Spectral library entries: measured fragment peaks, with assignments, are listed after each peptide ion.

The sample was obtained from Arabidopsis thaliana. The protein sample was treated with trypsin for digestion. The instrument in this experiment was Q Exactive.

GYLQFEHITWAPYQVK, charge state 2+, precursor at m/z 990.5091
<peaks>
• 1371.666 — 10
• 1347.644 — 21
• 1346.660 — 42 b11
• 1275.621 — 24 b10
• 1268.662 — 22
• 1257.604 — 10 b10-18
• 1242.653 — 19 y10
• 1107.541 — 10
• 1105.589 — 11 y9
• 1089.539 — 19 b9
• 1063.508 — 10
• 1013.490 — 16
• 988.490 — 26 b8
• 981.513 — 38 precursor-18^2
• 971.492 — 20
• 958.500 — 10
• 950.490 — 22
• 949.510 — 38
• 875.404 — 26 b7
• 872.415 — 17
• 705.396 — 22 y6
• 634.364 — 69 y5
• 518.082 — 27
• 433.216 — 10
• 389.185 — 65 PYQ internal
• 292.131 — 17
• 261.974 — 24
• 261.125 — 36
• 246.184 — 10 y2
• 242.152 — 24
• 235.120 — 25
• 233.130 — 52
• 229.118 — 32
• 228.136 — 29
• 226.120 — 10
• 215.140 — 19
• 213.162 — 21
• 213.088 — 17
• 212.105 — 18
• 211.146 — 15
• 202.083 — 10
• 201.124 — 46
• 200.141 — 24
• 199.182 — 18
• 199.109 — 18
• 197.130 — 11
• 185.166 — 44
• 185.094 — 10
• 183.151 — 23
• 183.114 — 21
• 175.120 — 68
• 173.130 — 31
• 171.114 — 18
• 169.135 — 10
• 159.114 — 10
• 159.093 — 29 Imm-W
• 147.114 — 57 y1
• 141.103 — 11
• 138.056 — 11
• 136.077 — 67 Imm-Y
• 130.087 — 38 y1-17
• 130.066 — 11
• 129.103 — 100 y1-18
• 120.082 — 91 Imm-F
</peaks>
Confidence in the match: near certain, 98%

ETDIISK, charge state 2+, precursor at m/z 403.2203
<peaks>
• 676.389 — 2 y6
• 634.336 — 2
• 629.256 — 2
• 622.294 — 2
• 575.342 — 25 y5
• 563.338 — 4
• 460.316 — 14 y4
• 441.200 — 2 b4-18
• 432.255 — 2
• 429.234 — 1 DIIS internal
• 413.204 — 21
• 395.195 — 7
• 386.210 — 2
• 385.220 — 3
• 368.198 — 2
• 347.231 — 53 y3
• 347.190 — 3
• 345.226 — 5
• 342.203 — 1 DII internal
• 331.202 — 1
• 330.166 — 2 TDI internal
• 329.221 — 3 y3-18
• 328.114 — 9 b3-18
• 310.104 — 9
• 288.204 — 2
• 282.110 — 2
• 258.146 — 2
• 234.146 — 100 y2
• 229.118 — 11 DI internal
• 227.178 — 2 II internal
• 226.120 — 3
• 217.118 — 2 y2-17
• 217.084 — 3 TD internal
• 216.135 — 19 y2-18
• 213.087 — 10 b2-18
• 203.103 — 2 a2
• 201.124 — 27 IS internal
• 200.140 — 2
• 199.181 — 2 II-28 internal
• 199.109 — 3
• 198.125 — 1
• 195.077 — 21
• 193.110 — 2
• 185.093 — 19
• 183.114 — 5 IS-18 internal
• 181.061 — 2
• 175.120 — 27
• 173.129 — 2 IS-28 internal
• 171.113 — 5
• 169.061 — 2
• 167.082 — 12
• 159.077 — 2
• 158.094 — 2
• 158.081 — 3
• 157.134 — 2
• 147.114 — 43 y1
• 143.119 — 5
• 140.071 — 33
• 136.076 — 3
• 131.082 — 2
• 130.087 — 21 y1-17
• 130.066 — 2
• 129.103 — 41 y1-18
• 120.082 — 5
</peaks>
Confidence in the match: near certain, 99%

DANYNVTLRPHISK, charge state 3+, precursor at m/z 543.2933
<peaks>
• 1164.680 — 8 y10
• 1050.641 — 15 y9
• 951.577 — 31 y8
• 875.439 — 17
• 850.527 — 5 y7
• 762.408 — 7
• 737.448 — 5 y6
• 721.403 — 8 y12^2
• 712.889 — 8 y12-17^2
• 701.396 — 9
• 669.371 — 6
• 664.381 — 8 y11^2
• 600.345 — 9
• 583.349 — 13
• 582.848 — 6 y10^2
• 581.346 — 6 y5
• 525.832 — 5 y9^2
• 476.296 — 18 y8^2
• 458.238 — 6
• 392.158 — 5 NYN internal
• 375.132 — 5
• 371.243 — 4 TLR internal
• 347.231 — 9 y3
• 278.115 — 22 NY internal
• 272.173 — 14
• 261.087 — 6
• 250.120 — 22 NY-28 internal
• 235.119 — 7 PH internal
• 234.147 — 33 y2
• 233.094 — 5
• 216.136 — 7 y2-18
• 187.073 — 35 b2
• 186.125 — 6
• 185.166 — 7
• 175.121 — 6
• 159.078 — 100 a2
• 148.988 — 5
• 147.114 — 15 y1
• 141.067 — 30
• 136.076 — 38 Imm-Y
• 130.087 — 8 y1-17
• 129.778 — 4
• 129.103 — 29 y1-18
• 120.081 — 5
</peaks>
Confidence in the match: near certain, 99%

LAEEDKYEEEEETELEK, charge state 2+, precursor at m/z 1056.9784
<peaks>
• 1724.708 — 14 b14
• 1670.744 — 22 y13
• 1555.712 — 19 y12
• 1494.593 — 13
• 1427.619 — 100 y11
• 1366.580 — 14 b11 isotope
• 1365.567 — 11 b11
• 1264.548 — 77 y10
• 1246.541 — 15 y10-18
• 1236.534 — 16 b10
• 1135.508 — 47 y9
• 1107.485 — 17 b9
• 1047.974 — 26 precursor-18^2
• 1006.462 — 31 y8
• 1000.430 — 18 y16^2
• 994.434 — 12
• 993.447 — 20
• 978.450 — 26 b8
• 965.409 — 22
• 964.928 — 19 y15^2
• 900.392 — 7 y14^2
• 891.885 — 6 y14-17^2
• 877.423 — 28 y7
• 876.321 — 6
• 853.858 — 6 b14-18^2
• 849.406 — 40 b7
• 836.372 — 7
• 831.394 — 21 b7-18
• 798.343 — 10 b13^2
• 794.325 — 6
• 789.839 — 14 b13-17^2
• 789.337 — 6 b13-18^2
• 778.362 — 18 y12^2
• 748.373 — 18 y6
• 747.820 — 6 b12^2
• 686.343 — 21 b6
• 665.283 — 6
• 619.338 — 32 y5
• 558.243 — 32 b5
• 518.286 — 19 y4
• 445.159 — 11 AEED internal
• 443.216 — 19 b4
• 389.243 — 44 y3
• 374.121 — 15 EED internal
• 356.110 — 20 EED-18 internal
• 342.132 — 6
• 337.153 — 6
• 330.132 — 11 AEE internal
• 314.172 — 32 b3
• 276.158 — 35 y2
• 259.095 — 25 EE internal
• 258.147 — 32 y2-18
• 244.131 — 18 DK internal
• 243.136 — 6 EL internal
• 241.084 — 15 EE-18 internal
• 240.136 — 17
• 231.100 — 14 ET internal
• 226.120 — 12
• 201.089 — 17 AE internal
• 185.130 — 48 b2
• 157.135 — 26 a2
• 147.114 — 41 y1
• 130.087 — 22 y1-17
• 129.103 — 55 y1-18
</peaks>
Confidence in the match: near certain, 99%